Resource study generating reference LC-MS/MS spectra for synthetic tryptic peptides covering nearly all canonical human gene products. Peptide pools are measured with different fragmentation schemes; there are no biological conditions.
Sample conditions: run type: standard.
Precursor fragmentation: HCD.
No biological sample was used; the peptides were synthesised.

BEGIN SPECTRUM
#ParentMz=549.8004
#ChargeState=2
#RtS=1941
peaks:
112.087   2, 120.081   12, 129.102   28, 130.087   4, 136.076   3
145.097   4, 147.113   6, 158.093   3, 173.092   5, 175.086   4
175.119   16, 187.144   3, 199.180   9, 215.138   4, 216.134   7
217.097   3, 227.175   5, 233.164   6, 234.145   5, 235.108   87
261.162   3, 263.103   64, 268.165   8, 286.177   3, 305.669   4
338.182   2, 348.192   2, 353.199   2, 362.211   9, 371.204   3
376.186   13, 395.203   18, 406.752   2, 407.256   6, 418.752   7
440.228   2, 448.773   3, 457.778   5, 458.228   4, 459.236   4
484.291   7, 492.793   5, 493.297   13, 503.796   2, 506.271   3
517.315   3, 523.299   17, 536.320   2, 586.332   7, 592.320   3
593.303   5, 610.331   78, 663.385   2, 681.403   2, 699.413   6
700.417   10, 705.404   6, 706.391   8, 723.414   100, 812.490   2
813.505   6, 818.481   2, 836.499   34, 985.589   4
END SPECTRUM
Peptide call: DFILSKGYR - almost certain, 99%
PTMs: none
Calculated monoisotopic mass: 1097.5869 Da
Matched intensity: 75%
Bond coverage: 7 of 8
Observed mass: 1097.586 Da
Order not fixed by the main ion series: D1-F2
Peak identities: 175.119 y1, 338.182 y2, 395.203 y3, 523.299 y4, 610.331 y5, 305.669 y5^2, 723.414 y6, 362.211 y6^2, 836.499 y7, 418.752 y7^2, 263.103 b2, 376.186 b3, 158.093 y1-NH3, 506.271 y4-NH3, 592.320 y5-H2O, 593.303 y5-NH3, 705.404 y6-H2O, 706.391 y6-NH3, 818.481 y7-H2O, 235.108 a2, 348.192 a3, 199.180 internal-IL-CO, 216.134 internal-SK, 227.175 internal-IL, 233.164 internal-FI-CO, 261.162 internal-FI, 112.087 immonium R-NH3, 120.081 immonium F, 136.076 immonium Y